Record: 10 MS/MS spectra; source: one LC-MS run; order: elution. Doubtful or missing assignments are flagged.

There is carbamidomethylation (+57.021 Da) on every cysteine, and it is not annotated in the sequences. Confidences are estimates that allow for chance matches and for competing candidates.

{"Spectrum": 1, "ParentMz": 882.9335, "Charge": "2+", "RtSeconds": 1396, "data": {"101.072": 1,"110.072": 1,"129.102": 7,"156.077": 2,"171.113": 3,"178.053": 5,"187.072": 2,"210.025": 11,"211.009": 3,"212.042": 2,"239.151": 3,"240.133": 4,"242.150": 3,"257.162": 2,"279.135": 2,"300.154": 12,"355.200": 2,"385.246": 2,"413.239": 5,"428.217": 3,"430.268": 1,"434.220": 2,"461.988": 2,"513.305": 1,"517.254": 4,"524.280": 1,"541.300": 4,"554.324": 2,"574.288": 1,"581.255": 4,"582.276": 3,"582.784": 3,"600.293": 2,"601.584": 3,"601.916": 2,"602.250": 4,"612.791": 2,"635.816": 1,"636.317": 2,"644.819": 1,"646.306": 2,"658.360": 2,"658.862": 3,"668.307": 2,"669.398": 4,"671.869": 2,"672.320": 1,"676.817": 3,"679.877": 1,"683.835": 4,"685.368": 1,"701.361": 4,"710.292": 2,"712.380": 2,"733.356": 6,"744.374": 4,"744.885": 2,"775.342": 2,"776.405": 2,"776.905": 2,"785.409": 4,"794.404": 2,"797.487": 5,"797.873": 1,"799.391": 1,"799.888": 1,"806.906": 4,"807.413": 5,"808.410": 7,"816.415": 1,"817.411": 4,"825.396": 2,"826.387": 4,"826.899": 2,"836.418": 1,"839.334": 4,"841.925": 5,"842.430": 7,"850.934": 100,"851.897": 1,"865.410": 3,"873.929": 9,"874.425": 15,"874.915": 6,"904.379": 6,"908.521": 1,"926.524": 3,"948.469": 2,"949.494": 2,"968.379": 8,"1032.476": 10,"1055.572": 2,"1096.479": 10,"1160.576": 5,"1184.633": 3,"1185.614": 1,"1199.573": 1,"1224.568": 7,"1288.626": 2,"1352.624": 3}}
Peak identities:
Imm-Q 101.072
b_2 171.113
b_3 300.154
a_4 385.246
b_4 413.239
y_3 434.220
a_5 513.305
y_4-CH4SO 517.254
b_5-NH3 524.280
b_5 541.300
y_4 581.255
y_9^2 612.791
y_10-CH4SO^2 644.819
y_10-NH3^2 668.307
b_6 669.398
y_10^2 676.817
y_11-CH4SO^2 701.361
y_5 710.292
y_11^2 733.356
b_12^2 744.374
y_6-CH4SO 775.342
b_7 797.487
y_12^2 797.873
b_13-H2O^2 799.391
b_13-NH3^2 799.888
b_13^2 808.410
y_13^2 826.387
y_6 839.334
prec-CH4SO^2 850.934
prec-H2O^2 873.929
prec-NH3^2 874.425
y_7-CH4SO 904.379
b_8-H2O 908.521
b_8 926.524
y_7 968.379
y_8-CH4SO 1032.476
b_9 1055.572
y_8 1096.479
y_9-CH4SO 1160.576
b_10 1184.633
y_9 1224.568
y_10-CH4SO 1288.626
y_10 1352.624
What it could be:
* LGELQKKEEEM[Oxidation]RQM (prob. 0.99)

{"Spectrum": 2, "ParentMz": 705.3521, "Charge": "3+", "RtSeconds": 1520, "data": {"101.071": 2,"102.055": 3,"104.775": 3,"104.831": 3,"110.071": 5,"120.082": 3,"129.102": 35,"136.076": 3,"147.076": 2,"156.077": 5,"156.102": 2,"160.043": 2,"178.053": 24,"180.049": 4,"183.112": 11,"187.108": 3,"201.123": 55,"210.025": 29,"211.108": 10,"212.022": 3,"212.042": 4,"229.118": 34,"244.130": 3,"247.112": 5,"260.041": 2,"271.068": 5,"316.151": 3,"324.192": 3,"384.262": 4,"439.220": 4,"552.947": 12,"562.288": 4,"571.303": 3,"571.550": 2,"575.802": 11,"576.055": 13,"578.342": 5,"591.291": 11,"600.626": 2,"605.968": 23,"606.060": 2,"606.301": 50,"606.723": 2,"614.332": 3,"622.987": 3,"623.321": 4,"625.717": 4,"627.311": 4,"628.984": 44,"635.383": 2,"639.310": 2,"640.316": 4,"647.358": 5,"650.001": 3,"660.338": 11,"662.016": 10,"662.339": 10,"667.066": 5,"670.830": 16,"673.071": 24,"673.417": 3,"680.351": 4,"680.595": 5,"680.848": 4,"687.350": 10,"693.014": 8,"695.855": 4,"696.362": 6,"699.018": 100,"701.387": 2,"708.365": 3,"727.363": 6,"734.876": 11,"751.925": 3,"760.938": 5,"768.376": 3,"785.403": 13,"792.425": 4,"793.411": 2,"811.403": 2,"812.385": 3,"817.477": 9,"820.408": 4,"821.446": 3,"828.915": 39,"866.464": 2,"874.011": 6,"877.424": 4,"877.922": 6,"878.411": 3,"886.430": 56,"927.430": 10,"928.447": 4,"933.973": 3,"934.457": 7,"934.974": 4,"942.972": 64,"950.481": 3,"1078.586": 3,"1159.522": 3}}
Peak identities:
a_1 102.055
Imm-F 120.082
a_2 201.123
b_2-H2O 211.108
b_2 229.118
LDS internal 316.151
b_3-H2O 324.192
b_4-H2O 439.220
y_5 578.342
y_16^3 591.291
y_11^2 627.311
y_17^3 628.984
y_12^2 670.830
prec-H2O^3 699.018
y_13^2 734.876
y_14^2 785.403
y_15-NH3^2 820.408
y_15^2 828.915
y_16-H2O^2 877.424
y_16-NH3^2 877.922
y_16^2 886.430
y_17-H2O^2 933.973
y_17-NH3^2 934.457
y_17^2 942.972
What it could be:
* EVLDSTKSSRESSEARKGF at M+1 (prob. 0.90)

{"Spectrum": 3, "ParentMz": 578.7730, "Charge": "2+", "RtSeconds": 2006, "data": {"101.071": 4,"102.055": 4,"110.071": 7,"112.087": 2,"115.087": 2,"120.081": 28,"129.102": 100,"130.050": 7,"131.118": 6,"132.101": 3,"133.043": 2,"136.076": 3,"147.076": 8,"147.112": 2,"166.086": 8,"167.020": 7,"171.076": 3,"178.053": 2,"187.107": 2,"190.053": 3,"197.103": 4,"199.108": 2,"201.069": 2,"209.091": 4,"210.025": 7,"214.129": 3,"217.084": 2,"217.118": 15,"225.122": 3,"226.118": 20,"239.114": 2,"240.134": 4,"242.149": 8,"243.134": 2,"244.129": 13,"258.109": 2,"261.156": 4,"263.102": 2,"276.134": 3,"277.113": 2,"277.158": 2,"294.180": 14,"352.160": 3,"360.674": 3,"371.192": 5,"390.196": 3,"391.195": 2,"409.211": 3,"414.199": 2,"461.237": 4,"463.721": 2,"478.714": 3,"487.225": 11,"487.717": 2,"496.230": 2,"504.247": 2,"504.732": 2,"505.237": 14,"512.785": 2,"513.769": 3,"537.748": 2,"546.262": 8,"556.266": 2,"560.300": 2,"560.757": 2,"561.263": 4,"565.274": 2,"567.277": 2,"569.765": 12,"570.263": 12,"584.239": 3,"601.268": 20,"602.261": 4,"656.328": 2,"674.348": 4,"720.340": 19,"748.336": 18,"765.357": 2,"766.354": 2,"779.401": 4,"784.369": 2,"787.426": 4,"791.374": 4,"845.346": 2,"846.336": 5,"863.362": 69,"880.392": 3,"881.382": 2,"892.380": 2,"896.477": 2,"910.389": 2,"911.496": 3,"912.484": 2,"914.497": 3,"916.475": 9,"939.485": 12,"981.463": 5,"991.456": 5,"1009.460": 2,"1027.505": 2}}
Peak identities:
Imm-E 102.055
Imm-R-NH3 112.087
Imm-F 120.081
y_1 166.086
b_2-NH3 197.103
b_2 214.129
y_2 294.180
y_3-H2O 391.195
y_3 409.211
b_5 487.225
b_9-NH3^2 487.717
b_9^2 496.230
NFDK internal 505.237
prec-H2O^2 569.765
prec-NH3^2 570.263
b_6-NH3 584.239
b_6 601.268
a_7 720.340
b_7 748.336
b_8-H2O 845.346
b_8-NH3 846.336
b_8 863.362
b_9 991.456
What it could be:
* GRSGENFDKF (prob. 0.99)

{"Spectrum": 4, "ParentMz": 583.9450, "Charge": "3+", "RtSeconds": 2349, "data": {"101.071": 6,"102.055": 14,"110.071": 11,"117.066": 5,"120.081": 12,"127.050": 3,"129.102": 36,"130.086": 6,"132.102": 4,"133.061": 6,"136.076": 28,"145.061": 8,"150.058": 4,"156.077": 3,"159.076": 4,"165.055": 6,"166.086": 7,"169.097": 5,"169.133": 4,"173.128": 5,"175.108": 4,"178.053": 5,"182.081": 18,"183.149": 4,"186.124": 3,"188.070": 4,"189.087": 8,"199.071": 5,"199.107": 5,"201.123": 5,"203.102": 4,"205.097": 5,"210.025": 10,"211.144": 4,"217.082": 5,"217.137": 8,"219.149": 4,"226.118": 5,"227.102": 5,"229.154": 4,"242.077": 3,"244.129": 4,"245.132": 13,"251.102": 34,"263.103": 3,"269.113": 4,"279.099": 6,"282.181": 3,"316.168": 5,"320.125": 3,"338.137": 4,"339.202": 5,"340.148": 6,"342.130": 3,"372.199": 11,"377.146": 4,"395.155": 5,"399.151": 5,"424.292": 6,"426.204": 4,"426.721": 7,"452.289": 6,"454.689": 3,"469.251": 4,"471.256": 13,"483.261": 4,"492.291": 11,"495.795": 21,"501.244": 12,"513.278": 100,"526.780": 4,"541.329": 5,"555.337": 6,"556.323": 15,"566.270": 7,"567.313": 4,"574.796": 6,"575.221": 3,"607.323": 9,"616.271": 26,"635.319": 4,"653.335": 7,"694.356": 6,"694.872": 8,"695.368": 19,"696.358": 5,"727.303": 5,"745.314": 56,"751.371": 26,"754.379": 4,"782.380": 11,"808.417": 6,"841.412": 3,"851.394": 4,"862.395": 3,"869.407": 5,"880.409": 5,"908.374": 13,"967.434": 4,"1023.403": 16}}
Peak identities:
Imm-E 102.055
Imm-F 120.081
y_1 132.102
b_3 372.199
b_8-H2O^2 426.204
b_4 469.251
y_4 492.291
y_5 607.323
b_6-H2O 635.319
b_6 653.335
y_6 694.356
y_7 751.371
a_7 754.379
b_7 782.380
a_8 841.412
b_8-H2O 851.394
y_8-H2O 862.395
b_8 869.407
y_8 880.409
y_9 967.434
What it could be:
* TRNPPSESEGSDGRFL at M+1 (prob. 0.90)

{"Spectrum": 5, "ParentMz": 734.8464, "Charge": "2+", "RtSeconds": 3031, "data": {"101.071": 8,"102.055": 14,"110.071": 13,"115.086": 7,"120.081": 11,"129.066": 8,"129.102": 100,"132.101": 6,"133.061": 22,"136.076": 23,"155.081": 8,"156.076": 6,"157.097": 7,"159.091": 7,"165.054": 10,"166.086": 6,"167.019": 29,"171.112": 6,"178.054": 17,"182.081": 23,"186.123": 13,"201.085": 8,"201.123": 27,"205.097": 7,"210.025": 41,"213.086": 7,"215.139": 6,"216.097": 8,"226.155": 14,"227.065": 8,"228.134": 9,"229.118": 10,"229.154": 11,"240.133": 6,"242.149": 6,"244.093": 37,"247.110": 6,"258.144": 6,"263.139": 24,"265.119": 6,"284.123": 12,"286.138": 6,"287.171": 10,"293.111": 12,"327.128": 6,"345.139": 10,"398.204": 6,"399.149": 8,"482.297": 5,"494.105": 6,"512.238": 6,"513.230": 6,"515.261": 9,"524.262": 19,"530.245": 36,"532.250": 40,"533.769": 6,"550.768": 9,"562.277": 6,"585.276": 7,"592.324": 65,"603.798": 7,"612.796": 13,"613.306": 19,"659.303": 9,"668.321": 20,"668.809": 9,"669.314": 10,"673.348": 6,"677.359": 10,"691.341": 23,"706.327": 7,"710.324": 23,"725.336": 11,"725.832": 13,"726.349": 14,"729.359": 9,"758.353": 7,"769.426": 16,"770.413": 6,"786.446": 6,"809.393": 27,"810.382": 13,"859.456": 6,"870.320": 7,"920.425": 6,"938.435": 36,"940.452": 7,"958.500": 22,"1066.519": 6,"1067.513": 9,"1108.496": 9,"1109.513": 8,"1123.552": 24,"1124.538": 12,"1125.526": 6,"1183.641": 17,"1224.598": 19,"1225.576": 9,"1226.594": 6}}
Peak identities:
Imm-Q 101.071
Imm-E 102.055
Imm-Y 136.076
Imm-W 159.091
y_1 182.081
a_2 216.097
b_2-NH3 227.065
b_2 244.093
VAD internal 286.138
TGK internal 287.171
b_3-H2O 327.128
b_3 345.139
b_5-NH3 513.230
y_3 524.262
y_8^2 533.769
b_10^2 550.768
y_9^2 562.277
y_10-H2O^2 603.798
y_10^2 612.796
b_6 659.303
y_11-NH3^2 668.321
y_5 710.324
prec-H2O^2 725.336
prec-NH3^2 725.832
y_6 809.393
y_7-H2O 920.425
y_7 938.435
y_8 1066.519
y_8 M+1 1067.513
y_9 1123.552
y_10 1224.598
What it could be:
* DQTGKEVADRWY at M+1 (prob. 0.99)

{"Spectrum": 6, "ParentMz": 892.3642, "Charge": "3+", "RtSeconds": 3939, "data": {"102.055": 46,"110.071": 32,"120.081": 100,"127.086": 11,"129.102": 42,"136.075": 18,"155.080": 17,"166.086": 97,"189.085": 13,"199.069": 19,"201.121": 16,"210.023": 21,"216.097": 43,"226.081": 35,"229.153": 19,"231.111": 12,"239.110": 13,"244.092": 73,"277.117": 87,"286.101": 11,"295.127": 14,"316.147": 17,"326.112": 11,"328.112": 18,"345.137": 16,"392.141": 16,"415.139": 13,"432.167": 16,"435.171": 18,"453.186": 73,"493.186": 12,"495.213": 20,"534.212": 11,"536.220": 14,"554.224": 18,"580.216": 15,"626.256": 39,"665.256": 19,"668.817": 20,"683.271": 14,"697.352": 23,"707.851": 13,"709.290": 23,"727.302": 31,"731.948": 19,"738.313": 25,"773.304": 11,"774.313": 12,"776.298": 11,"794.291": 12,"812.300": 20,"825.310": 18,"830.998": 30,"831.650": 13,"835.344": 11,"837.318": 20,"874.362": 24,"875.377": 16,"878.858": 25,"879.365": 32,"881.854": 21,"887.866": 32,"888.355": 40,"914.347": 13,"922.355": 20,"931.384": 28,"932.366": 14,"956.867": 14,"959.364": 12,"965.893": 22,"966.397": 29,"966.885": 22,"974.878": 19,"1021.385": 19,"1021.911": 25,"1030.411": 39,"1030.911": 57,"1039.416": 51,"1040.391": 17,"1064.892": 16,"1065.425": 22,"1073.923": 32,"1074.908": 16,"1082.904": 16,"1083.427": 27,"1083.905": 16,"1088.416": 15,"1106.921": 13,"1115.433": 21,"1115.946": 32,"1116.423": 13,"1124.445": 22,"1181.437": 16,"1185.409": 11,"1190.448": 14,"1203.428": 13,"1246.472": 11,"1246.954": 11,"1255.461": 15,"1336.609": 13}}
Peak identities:
a_1 102.055
Imm-H 110.071
Imm-F 120.081
y_1 166.086
ST internal 189.085
QS internal 216.097
NE-H2O internal 226.081
HT internal 239.110
NE internal 244.092
y_2-H2O 277.117
y_2 295.127
TNE internal 345.137
y_3-NH3 392.141
QSSE internal 432.167
b_3-H2O 435.171
b_3 453.186
y_4-NH3 493.186
b_4-H2O 536.220
b_4 554.224
y_5-NH3 580.216
b_5-H2O 665.256
b_5 683.271
y_13-H2O^2 727.302
b_12^2 773.304
b_6-H2O 794.291
b_6 812.300
b_14-H2O^2 878.858
b_14-NH3^2 879.365
b_14^2 887.866
b_15^2 931.384
b_16-H2O^2 965.893
b_16-NH3^2 966.397
b_16^2 974.878
b_17-H2O^2 1030.411
b_17-NH3^2 1030.911
b_17^2 1039.416
b_18-H2O^2 1073.923
b_8 1088.416
b_19-H2O^2 1124.445
b_9 1203.428
b_21-NH3^2 1246.472
What it could be:
* EWHTEEFEDGRETQSSESTNEF at M+1 (prob. 0.80)
* EWHTEEFEDGRETQSSESTN[Deamidated]EF (prob. 0.10)

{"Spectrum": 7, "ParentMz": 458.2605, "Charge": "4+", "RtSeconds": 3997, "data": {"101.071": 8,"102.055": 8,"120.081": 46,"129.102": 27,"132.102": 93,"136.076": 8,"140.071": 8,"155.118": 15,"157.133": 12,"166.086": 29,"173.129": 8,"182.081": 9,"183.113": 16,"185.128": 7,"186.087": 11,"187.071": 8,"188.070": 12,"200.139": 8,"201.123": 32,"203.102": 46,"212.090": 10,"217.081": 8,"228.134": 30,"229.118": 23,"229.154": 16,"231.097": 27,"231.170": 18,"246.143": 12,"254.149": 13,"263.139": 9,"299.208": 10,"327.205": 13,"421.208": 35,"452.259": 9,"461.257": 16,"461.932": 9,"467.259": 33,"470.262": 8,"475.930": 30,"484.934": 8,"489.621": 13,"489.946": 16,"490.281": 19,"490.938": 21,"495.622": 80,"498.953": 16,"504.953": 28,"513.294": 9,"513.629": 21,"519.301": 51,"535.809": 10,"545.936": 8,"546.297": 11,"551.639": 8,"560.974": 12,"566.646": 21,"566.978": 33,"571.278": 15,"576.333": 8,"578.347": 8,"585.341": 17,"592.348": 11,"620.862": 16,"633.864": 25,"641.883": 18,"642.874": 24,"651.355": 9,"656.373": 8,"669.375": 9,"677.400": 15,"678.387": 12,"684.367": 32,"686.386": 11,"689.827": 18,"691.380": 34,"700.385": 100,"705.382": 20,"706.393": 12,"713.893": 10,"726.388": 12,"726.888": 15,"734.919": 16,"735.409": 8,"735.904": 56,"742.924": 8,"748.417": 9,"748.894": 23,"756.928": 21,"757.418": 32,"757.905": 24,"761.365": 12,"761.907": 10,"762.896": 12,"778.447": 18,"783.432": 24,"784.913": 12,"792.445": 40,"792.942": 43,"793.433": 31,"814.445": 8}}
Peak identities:
Imm-E 102.055
y_1 132.102
a_2 203.102
y_2-H2O 228.134
y_2-NH3 229.118
b_2 231.097
y_2 246.143
GKI internal 299.208
b_13^3 467.259
b_14^3 504.953
b_10^2 535.809
b_16^3 566.646
b_16^3 M+1 566.978
b_11^2 592.348
b_12-H2O^2 633.864
b_12^2 642.874
b_13-H2O^2 691.380
b_13^2 700.385
b_14-NH3^2 748.417
b_14^2 756.928
b_15^2 792.445
b_15^2 M+1 792.942
What it could be:
* TESARIARGKITDLANL at M+1 (prob. 0.98)

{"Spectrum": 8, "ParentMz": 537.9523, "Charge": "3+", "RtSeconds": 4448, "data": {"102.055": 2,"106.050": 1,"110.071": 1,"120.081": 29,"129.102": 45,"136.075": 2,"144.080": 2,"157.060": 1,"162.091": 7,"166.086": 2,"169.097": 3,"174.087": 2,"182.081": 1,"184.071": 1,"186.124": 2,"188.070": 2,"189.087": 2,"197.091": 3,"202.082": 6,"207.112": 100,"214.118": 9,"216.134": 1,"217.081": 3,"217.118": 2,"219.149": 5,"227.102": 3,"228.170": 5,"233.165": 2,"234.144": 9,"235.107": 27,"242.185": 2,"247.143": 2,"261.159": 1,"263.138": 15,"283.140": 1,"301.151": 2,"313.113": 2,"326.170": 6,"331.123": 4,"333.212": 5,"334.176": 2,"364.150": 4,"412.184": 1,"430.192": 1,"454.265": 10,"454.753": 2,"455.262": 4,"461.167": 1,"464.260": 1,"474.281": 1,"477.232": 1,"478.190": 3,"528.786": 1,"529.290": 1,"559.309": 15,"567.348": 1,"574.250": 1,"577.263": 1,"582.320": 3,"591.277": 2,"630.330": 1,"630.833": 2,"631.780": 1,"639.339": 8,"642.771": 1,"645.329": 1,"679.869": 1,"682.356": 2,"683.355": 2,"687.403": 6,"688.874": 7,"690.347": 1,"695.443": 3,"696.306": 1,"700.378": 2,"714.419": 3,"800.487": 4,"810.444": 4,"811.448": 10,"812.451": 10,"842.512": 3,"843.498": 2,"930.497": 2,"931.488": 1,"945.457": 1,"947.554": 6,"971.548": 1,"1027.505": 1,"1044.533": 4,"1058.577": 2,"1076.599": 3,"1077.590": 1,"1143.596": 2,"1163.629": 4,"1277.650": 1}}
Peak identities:
Imm-E 102.055
y_1 106.050
Imm-F 120.081
NS-CO internal 174.087
NS-H2O internal 184.071
VN-CO internal 186.124
SE-CO internal 189.087
NS internal 202.082
a_2 207.112
VN internal 214.118
y_2-H2O 216.134
SE internal 217.081
y_2-NH3 217.118
FV-CO internal 219.149
PE internal 227.102
VK internal 228.170
FL-CO internal 233.165
y_2 234.144
b_2 235.107
LK internal 242.185
FV internal 247.143
FL internal 261.159
VNS-H2O internal 283.140
VNS internal 301.151
NSE-H2O internal 313.113
PEV internal 326.170
NSE internal 331.123
y_3 333.212
b_3 334.176
SEF internal 364.150
VNSE internal 430.192
KPEV internal 454.265
y_8^2 474.281
SEFL internal 477.232
NSEF internal 478.190
y_5 559.309
y_10^2 582.320
y_11-H2O^2 630.330
y_11-H2O^2 M+1 630.833
y_11^2 639.339
y_12-H2O^2 679.869
y_6 687.403
y_12^2 688.874
y_7 800.487
y_8 947.554
y_9-H2O 1058.577
y_9 1076.599
y_10 1163.629
What it could be:
* SFVNSEFLKPEVKS at M+1 (prob. 0.99)

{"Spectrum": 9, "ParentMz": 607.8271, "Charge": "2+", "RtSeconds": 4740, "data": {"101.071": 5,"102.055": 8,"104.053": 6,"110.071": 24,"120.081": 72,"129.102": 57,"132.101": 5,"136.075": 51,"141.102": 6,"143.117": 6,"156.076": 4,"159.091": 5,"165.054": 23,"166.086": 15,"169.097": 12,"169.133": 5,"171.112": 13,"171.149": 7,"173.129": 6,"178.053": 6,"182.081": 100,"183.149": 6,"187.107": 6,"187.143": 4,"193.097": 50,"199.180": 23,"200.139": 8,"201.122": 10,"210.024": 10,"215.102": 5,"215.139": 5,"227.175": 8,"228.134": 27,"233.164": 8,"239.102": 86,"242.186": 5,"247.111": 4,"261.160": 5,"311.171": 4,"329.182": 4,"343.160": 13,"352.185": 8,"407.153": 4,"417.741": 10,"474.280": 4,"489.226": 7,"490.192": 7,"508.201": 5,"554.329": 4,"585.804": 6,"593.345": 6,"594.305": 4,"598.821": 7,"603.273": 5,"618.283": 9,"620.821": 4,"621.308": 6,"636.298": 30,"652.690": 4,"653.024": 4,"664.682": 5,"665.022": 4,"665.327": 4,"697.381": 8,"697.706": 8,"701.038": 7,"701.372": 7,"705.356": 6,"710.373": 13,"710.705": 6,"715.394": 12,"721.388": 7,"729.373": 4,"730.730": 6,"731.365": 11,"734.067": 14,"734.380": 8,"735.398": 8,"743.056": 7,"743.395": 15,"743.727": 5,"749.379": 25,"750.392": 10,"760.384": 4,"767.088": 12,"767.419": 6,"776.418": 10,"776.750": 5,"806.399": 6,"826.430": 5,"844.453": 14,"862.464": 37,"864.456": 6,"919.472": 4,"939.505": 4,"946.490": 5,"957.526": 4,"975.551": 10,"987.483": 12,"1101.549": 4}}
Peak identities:
Imm-F 120.081
Imm-Y 136.075
y_1 182.081
a_2 199.180
b_2 227.175
y_2 239.102
y_3 352.185
DGSF internal 407.153
b_7-H2O 697.381
b_7 715.394
b_8-H2O 844.453
b_8 862.464
b_9 975.551
y_9 987.483
What it could be:
* LLKTDGSFIGY at M+1 (prob. 0.99)

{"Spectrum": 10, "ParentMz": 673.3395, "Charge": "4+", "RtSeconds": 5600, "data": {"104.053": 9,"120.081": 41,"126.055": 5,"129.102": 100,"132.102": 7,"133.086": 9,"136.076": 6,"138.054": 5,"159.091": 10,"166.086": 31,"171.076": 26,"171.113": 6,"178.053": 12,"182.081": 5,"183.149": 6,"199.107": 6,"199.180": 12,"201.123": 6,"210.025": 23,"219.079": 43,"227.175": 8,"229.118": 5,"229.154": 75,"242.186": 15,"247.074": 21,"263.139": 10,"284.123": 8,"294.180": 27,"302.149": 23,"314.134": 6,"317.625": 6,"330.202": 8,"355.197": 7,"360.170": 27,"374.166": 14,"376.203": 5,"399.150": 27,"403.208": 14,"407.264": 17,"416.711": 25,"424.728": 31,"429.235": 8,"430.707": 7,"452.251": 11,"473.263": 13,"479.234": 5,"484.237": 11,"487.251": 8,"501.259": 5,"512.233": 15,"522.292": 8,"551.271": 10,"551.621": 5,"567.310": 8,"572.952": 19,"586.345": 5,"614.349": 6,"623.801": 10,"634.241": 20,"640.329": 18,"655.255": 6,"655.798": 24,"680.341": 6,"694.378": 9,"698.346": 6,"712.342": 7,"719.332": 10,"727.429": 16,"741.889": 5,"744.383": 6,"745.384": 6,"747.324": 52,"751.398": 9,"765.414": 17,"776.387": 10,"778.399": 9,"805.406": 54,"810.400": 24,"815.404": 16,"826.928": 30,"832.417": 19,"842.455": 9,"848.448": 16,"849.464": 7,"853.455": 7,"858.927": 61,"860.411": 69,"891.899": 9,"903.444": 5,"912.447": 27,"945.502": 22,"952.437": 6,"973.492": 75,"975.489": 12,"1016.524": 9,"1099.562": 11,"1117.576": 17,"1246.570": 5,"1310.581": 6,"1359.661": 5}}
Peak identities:
Imm-M 104.053
Imm-F 120.081
y_1 166.086
a_2 219.079
b_2 247.074
PGE internal 284.123
y_2 294.180
b_5^2 317.625
PEK internal 355.197
b_6^2 374.166
PGED internal 399.150
y_7^2 403.208
y_3 407.264
b_7^2 430.707
PPEK internal 452.251
PEKE internal 484.237
b_8^2 487.251
ACRI internal 501.259
PGEDL internal 512.233
y_4 522.292
y_15^3 572.952
b_5 634.241
PGEDLK internal 640.329
b_18^3 680.341
PPEKEL internal 694.378
a_6 719.332
b_6 747.324
y_14-CH4SO^2 778.399
y_7 805.406
y_14^2 810.400
y_15-CH4SO^2 826.928
a_7 832.417
y_15^2 858.927
b_7 860.411
a_8 945.502
y_8 952.437
b_8 973.492
What it could be:
* DMACRIILPPEKELAM[Oxidation]PGEDLKF at M+1 (prob. 0.99)

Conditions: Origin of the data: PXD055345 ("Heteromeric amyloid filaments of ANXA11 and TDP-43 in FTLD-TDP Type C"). Organism: Homo sapiens. Experimental condition: material: prefrontal cortex, sarkosyl-insoluble filament extract; clinical group: FTLD-TDP type C; extract: sarkosyl-insoluble, chymotrypsin digest; fraction: 1. The peptides come from proteins digested with chymotrypsin. MS/MS on Q Exactive Plus, fragmentation by HCD.